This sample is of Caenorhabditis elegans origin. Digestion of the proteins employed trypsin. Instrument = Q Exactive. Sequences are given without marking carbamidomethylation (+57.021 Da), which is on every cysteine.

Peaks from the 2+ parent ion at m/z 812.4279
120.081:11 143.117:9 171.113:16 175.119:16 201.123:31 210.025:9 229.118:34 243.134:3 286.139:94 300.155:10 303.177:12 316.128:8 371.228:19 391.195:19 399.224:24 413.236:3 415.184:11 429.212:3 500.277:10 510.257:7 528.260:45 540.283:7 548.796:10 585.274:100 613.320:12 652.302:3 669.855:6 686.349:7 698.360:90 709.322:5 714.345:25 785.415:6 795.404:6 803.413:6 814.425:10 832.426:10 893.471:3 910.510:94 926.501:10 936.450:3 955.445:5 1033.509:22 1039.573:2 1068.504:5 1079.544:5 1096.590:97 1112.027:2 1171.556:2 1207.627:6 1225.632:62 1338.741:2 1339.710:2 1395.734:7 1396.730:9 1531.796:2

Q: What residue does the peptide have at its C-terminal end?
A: Arginine, R.

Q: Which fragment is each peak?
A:
  175.119 y1
  391.195 y3
  585.274 y5
  698.360 y6
  910.510 y8
  548.796 y9++
  1225.632 y10
  613.320 y10++
  669.855 y11++
  1395.734 y12
  229.118 b2
  286.139 b3
  399.224 b4
  528.260 b5
  714.345 b6
  926.501 b8
  1039.573 b9
  1096.590 b10
  893.471 y8-NH3
  540.283 y9-NH3++
  1207.627 y10-H2O
  510.257 b5-H2O
  795.404 b7-H2O
  201.123 a2
  371.228 a4
  686.349 a6
  803.413 parent-H2O++
  143.117 internal LG-CO
  171.113 internal LG
  243.134 internal LE
  300.155 internal GLE
  316.128 internal EW
  413.236 internal LGLE
  429.212 internal LEW
  1396.730 y12 iso1

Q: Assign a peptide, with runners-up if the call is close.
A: {"DLGLEWVILGHSER": 0.99}

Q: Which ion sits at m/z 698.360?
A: Peak at m/z 698.360, assigned y6: the last 6 residues (LGHSER), charge 1+.

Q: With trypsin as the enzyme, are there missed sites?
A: None were missed.

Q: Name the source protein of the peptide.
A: Triosephosphate isomerase (tpi-1, Q10657), residues 84 to 97.

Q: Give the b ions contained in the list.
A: b2, b3, b4, b5, b6, b8, b9 and b10.